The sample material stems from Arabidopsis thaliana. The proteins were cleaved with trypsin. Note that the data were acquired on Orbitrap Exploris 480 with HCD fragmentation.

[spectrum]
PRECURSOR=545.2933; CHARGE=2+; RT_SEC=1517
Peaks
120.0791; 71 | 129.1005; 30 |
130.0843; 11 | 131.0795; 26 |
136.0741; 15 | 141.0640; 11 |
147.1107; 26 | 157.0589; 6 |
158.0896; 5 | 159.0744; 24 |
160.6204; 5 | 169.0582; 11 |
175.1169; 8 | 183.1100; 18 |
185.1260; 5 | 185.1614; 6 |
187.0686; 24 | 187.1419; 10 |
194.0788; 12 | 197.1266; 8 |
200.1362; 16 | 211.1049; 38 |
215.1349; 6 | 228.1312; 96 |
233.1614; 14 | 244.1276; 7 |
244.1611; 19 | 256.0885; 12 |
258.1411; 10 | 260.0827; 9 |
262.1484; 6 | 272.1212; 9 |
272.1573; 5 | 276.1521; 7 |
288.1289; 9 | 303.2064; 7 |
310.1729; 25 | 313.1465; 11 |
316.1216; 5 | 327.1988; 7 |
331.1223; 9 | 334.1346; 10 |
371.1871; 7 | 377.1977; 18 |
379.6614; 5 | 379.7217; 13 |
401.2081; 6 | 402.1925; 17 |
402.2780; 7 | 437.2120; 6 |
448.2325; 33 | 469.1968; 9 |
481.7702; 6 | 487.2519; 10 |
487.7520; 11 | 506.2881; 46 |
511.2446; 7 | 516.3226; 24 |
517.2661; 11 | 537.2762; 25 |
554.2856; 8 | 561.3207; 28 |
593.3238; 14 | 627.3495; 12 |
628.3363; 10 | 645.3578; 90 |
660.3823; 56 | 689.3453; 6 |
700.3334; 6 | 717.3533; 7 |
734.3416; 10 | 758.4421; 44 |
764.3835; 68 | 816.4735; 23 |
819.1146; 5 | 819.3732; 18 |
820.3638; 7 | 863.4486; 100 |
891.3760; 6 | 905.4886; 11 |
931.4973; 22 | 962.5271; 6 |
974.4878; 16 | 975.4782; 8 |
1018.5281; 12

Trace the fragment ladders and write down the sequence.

The precursor, m/z 545.2933 with charge state 2+, has neutral mass 1088.572 Da.

For the y series, read from the C-terminus and start from water plus a proton (19.018):
y1 147.1107: +128.0929 = K
y2 276.1521: +129.0414 = E
y3 377.1977: +101.0456 = T
y4 448.2325: +71.0348 = A
y5 561.3207: +113.0882 = L/I
y6 660.3823: +99.0616 = V
y 816.4735: +156.0912 = tentatively R, or G + V, order unknown
y 931.4973: +115.0238 = maybe D
y 1018.5281: +87.0308 = S
Gap between the last y ion and the whole peptide (MH+): 71.05 = A

b fragments, read from the N-terminus, starting with one proton (1.007):
b2 159.0744: +158.0671 = tentatively A + S, or G + T, order unknown
b4 331.1223: +172.0479 = tentatively D + G, order unknown

Given the precursor mass, the b ion at 331.1223 and the y ion at 816.4735 break bonds that are 57.01 apart: G
Given the precursor mass, the b ion at 331.1223 and the y ion at 660.3823 break bonds that are 99.08 apart: V

That gives AS<115.0238>GVVLATEK; these steps do not settle the rest. Mass does not tell L from I, so L stands for either.

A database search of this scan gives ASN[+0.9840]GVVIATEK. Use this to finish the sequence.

115.0238 Da is N[+0.9840], whose residues add up to 115.027.
Peptide mass: 1088.571 Da (calculated).

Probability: 0.99
Peaks accounted for: 129.1005 = y1-H2O | 130.0843 = y1-NH3 | 131.0795 = a2 | 141.0640 = b2-H2O | 147.1107 = y1 | 159.0744 = b2 | 256.0885 = b3-H2O | 258.1411 = y2-H2O | 260.0827 = int SN[+0.9840]G | 272.1212 = int N[+0.9840]GV | 272.1573 = y5-H2O++ | 276.1521 = y2 | 331.1223 = b4 | 371.1871 = int N[+0.9840]GVV | 377.1977 = y3 | 448.2325 = y4 | 511.2446 = b6-H2O | 561.3207 = y5 | 660.3823 = y6 | 816.4735 = y8 | 931.4973 = y9 | 1018.5281 = y10